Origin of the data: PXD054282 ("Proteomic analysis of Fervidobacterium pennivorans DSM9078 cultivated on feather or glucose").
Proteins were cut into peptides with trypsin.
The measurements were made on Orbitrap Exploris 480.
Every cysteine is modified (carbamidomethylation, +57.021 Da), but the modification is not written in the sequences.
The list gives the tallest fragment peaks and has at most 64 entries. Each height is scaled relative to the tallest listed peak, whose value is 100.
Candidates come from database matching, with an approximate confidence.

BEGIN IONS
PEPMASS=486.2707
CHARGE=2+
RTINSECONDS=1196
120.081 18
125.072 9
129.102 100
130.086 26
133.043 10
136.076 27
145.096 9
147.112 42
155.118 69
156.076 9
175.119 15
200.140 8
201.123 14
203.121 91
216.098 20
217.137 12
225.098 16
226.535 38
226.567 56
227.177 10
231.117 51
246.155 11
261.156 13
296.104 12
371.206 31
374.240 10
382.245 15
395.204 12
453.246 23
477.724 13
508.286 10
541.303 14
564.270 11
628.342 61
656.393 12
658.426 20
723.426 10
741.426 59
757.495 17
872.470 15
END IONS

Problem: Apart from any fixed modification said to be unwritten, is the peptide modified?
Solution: None to report.

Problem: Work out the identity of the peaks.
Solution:
| m/z | ion |
|---|---|
| 129.102 | y1-H2O |
| 130.086 | y1-NH3 |
| 147.112 | y1 |
| 201.123 | int(IS) |
| 203.121 | a2 |
| 225.098 | int(HS) |
| 231.117 | b2 |
| 371.206 | y3 |
| 395.204 | int(SAVH) |
| 453.246 | y4-NH3 |
| 541.303 | y5 |
| 628.342 | y6 |
| 723.426 | y7-H2O |
| 741.426 | y7 |
| 872.470 | y8 |

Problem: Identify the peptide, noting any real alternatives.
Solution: VMISAVHSK - 0.99

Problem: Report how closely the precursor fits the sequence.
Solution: Computed m/z 486.2708, giving -0.1 ppm error.

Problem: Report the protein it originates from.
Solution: 8-amino-7-ketopelargonate synthase (Ferpe_1636, H9UDV1), residues 367 to 375.

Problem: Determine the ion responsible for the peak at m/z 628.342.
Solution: The m/z 628.342 peak is y6, meaning the last 6 residues (SAVHSK), charge 1+.

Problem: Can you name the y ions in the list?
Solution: y1, y3, y5, y6, y7 and y8.